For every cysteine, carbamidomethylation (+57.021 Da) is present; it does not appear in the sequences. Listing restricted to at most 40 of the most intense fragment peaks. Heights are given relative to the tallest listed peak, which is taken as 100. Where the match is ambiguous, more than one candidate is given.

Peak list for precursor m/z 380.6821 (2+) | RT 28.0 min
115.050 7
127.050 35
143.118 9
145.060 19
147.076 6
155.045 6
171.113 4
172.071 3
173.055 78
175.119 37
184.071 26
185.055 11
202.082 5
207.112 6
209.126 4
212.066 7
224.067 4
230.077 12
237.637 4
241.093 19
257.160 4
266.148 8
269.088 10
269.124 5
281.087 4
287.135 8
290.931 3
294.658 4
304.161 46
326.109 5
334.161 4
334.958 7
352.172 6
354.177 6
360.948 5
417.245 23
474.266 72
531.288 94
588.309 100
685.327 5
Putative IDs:
- GN(deam)GGGIER: very strong
Mods: deamidation on N2
Molecular formula: C29H49N11O13
Bond coverage: 7 of 7
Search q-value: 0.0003
Measured neutral mass: 759.350 Da
Order not fixed by the main ion series: none
Labelled peaks: 175.119 is y1, 304.161 is y2, 417.245 is y3, 474.266 is y4, 237.637 is y4++, 531.288 is y5, 266.148 is y5++, 588.309 is y6, 294.658 is y6++, 352.172 is y7++, 173.055 is b2, 230.077 is b3, 287.135 is y2-NH3, 685.327 is y7-H2O, 155.045 is b2-H2O, 212.066 is b3-H2O, 269.088 is b4-H2O, 326.109 is b5-H2O, 145.060 is a2, 202.082 is a3, 115.050 is internal GG, 143.118 is internal GI-CO, 171.113 is internal GI, 172.071 is internal GGG

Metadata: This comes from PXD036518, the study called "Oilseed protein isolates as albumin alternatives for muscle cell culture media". Experimental condition: organism: Glycine max; material: soybean protein isolate; extract: alkaline extraction, acid precipitation, soluble at pH 7.2, ultrafiltration 3 kDa. Digestion protease: trypsin. Acquisition: HCD on Orbitrap Exploris 480.